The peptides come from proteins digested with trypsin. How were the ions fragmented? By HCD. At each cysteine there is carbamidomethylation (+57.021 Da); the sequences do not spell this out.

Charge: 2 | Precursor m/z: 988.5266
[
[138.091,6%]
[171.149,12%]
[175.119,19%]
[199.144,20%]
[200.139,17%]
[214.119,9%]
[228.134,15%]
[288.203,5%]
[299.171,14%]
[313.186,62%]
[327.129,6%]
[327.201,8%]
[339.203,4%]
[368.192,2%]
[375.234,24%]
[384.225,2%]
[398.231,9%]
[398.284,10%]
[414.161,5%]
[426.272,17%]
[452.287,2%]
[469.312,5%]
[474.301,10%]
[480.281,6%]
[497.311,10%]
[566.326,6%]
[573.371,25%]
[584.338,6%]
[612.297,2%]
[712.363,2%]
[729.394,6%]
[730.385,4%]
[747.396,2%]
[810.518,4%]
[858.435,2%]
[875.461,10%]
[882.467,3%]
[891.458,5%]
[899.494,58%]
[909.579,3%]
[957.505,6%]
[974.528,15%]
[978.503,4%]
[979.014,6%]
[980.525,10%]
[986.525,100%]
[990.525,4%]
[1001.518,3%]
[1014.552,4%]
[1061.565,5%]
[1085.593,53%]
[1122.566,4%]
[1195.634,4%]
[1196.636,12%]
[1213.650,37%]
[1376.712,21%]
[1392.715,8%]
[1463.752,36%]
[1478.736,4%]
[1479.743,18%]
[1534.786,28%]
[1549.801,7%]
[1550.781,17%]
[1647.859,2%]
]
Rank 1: no peptide assigned